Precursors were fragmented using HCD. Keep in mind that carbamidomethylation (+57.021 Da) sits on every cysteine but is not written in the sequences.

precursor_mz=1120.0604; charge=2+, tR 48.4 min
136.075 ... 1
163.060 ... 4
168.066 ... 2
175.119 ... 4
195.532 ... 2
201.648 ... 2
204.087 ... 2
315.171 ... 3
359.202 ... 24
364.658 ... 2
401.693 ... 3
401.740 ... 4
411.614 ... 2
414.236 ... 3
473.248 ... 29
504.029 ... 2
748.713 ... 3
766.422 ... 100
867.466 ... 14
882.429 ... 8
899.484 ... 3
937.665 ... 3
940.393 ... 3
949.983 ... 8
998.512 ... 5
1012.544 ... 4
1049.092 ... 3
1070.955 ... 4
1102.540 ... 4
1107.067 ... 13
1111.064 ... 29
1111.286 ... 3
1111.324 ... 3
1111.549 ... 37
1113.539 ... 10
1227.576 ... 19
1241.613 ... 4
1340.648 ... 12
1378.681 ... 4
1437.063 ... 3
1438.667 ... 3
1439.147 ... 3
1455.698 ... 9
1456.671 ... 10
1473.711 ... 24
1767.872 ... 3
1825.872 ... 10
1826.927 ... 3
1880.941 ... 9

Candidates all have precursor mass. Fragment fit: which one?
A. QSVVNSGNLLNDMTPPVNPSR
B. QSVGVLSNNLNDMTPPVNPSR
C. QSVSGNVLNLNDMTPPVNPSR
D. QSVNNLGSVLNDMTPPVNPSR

Which one? A, QSVVNSGNLLNDMTPPVNPSR. Matched b and y ions: 16 for A, 14 for B, 14 for C and 14 for D.

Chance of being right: 0.99
Matched peaks:
* 175.12 = y1
* 315.17 = b3
* 359.20 = y3
* 414.24 = b4
* 473.25 = y4
* 766.42 = y7
* 867.47 = y8
* 882.43 = b9-NH3
* 998.51 = y9
* 1012.54 = b10
* 1111.06 = p-H2O 2+
* 1111.55 = p-NH3 2+
* 1113.54 = y10
* 1227.58 = y11
* 1241.61 = b12
* 1340.65 = y12
* 1455.70 = b14-H2O
* 1456.67 = b14-NH3
* 1473.71 = b14
* 1825.87 = y17
* 1880.94 = b18